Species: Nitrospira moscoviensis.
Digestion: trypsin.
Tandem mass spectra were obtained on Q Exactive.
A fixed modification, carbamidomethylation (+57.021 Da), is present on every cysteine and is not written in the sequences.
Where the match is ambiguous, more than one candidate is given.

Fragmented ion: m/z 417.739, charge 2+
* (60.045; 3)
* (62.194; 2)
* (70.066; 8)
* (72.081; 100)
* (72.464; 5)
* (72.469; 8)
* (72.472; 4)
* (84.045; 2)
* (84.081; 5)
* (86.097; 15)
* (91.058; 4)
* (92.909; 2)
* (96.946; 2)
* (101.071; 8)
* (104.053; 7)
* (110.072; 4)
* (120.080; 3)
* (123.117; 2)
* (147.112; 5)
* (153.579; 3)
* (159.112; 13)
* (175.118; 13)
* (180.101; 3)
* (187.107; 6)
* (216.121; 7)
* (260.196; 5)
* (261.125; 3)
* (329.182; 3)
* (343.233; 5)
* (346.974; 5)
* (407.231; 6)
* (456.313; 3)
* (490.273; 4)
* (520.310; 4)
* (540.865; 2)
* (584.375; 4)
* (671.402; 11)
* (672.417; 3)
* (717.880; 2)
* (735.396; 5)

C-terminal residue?
K, lysine.

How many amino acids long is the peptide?
7 residues.

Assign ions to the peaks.
m/z 147.112: y1 +K
m/z 260.196: y2 +L
m/z 407.231: y3 +M[Oxidation]
m/z 520.310: y4 +L
m/z 735.396: y6 +SQ
m/z 187.107: b2 +VS
m/z 343.233: y3-CH4SO
m/z 456.313: y4-CH4SO
m/z 584.375: y5-CH4SO
m/z 671.402: y6-CH4SO
m/z 159.112: a2
m/z 261.125: int(LM[Oxidation])
m/z 329.182: int(SQL)
m/z 60.045: imm(S)
m/z 72.081: imm(V)
m/z 84.045: imm(Q-NH3)
m/z 84.081: imm(K-NH3)
m/z 86.097: imm(L/I)
m/z 101.071: imm(Q)
m/z 104.053: imm(M)

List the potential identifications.
VSQLM[Oxidation]LK (confidence 0.99)

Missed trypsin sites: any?
Count: 0.

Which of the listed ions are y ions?
y1, y2, y3, y4 and y6.

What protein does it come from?
Protein translocase subunit SecA (secA, A0A0K2G7Q5), residues 612 to 618.